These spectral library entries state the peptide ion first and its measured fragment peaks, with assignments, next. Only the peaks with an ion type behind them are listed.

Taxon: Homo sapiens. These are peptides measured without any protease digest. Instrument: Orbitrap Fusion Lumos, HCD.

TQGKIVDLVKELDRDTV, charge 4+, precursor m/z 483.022
mass=847.4148;height=999 y7
mass=651.8479;height=940 y11 2+
mass=757.9238;height=736 y13 2+
mass=975.5094;height=700 y8
mass=701.3799;height=624 y12 2+
mass=718.3728;height=592 y6
mass=567.3235;height=583 y15 3+
mass=488.2582;height=528 y8 2+
mass=230.1131;height=423 b2
mass=605.2886;height=360 y5
mass=594.3344;height=345 y10 2+
mass=537.7917;height=242 y9 2+
mass=528.3170;height=227 b5
mass=328.1864;height=214 int. IVD
mass=490.2603;height=210 y4
Reliability: 0.99